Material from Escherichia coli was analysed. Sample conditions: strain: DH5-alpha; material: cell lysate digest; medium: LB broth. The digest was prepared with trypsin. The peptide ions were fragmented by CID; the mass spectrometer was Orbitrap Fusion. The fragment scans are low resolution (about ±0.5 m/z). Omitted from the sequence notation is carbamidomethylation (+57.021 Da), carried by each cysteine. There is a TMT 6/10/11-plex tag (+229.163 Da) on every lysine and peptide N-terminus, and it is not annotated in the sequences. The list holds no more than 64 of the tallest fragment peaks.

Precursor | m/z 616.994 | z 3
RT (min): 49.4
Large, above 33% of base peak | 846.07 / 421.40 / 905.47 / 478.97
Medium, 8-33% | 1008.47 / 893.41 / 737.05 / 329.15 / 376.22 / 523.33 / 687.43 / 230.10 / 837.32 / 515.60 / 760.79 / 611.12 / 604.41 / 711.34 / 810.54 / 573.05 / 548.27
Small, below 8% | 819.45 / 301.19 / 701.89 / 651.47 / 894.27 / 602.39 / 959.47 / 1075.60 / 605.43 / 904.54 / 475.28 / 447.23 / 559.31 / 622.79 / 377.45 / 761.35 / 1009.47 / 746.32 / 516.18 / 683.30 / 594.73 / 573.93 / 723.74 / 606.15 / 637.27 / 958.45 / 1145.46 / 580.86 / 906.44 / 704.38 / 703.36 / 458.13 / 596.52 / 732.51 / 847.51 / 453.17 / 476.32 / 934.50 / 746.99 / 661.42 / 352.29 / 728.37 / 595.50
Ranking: unidentified
Measured neutral mass: 1847.960 Da